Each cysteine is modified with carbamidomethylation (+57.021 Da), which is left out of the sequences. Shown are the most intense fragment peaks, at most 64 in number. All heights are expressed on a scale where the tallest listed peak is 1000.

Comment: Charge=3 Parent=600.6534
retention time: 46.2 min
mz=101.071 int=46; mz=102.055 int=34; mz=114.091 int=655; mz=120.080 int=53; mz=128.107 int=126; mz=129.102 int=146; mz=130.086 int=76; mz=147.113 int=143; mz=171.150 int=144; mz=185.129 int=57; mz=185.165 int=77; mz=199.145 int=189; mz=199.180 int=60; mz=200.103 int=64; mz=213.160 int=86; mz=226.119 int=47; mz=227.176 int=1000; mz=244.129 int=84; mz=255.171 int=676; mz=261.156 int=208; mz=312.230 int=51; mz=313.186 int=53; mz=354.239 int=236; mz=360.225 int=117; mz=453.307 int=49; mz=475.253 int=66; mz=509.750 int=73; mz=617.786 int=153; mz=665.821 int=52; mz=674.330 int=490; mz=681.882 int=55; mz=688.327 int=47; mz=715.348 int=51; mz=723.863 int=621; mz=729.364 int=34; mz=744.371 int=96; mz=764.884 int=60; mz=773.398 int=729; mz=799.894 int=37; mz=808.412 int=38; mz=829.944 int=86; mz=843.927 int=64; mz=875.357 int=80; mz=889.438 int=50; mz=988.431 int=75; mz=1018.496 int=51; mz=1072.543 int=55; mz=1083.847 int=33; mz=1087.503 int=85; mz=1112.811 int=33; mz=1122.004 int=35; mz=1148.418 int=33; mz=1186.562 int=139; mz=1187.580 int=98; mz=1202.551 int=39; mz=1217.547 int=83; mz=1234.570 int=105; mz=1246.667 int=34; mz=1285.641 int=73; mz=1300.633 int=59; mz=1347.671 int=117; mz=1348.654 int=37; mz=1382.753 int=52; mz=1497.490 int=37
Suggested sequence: [+42.0106]-VIVVITDGRSQDDVNK
Assignment confidence: secure, 99%
Elemental formula: C76H130N22O28; Matched intensity: 76%; Protein's organism: Homo sapiens; Neutral mass: 1798.938 Da; Stretches of unproven order: T6-D7, G8-D12
Fragment annotation: 101.071 is immonium Q, 114.091 is a1, 129.102 is y1-H2O, 130.086 is y1-NH3, 147.113 is y1, 171.150 is int(VV-CO), 185.165 is int(IV-CO), 199.145 is int(VV), 213.160 is int(IV), 227.176 is a2, 244.129 is y2-NH3, 255.171 is b2, 261.156 is y2, 312.230 is int(IVV), 354.239 is b3, 360.225 is y3, 453.307 is b4, 475.253 is y4, 509.750 is y9 2+, 617.786 is y11 2+, 665.821 is y12-NH3 2+, 674.330 is y12 2+, 715.348 is y13-NH3 2+, 723.863 is y13 2+, 764.884 is y14-NH3 2+, 773.398 is y14 2+, 829.944 is y15 2+, 1018.496 is y9, 1217.547 is y11-NH3, 1234.570 is y11

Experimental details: Taxon: Homo sapiens. Cleavage enzyme: trypsin. The spectra were recorded with HCD fragmentation.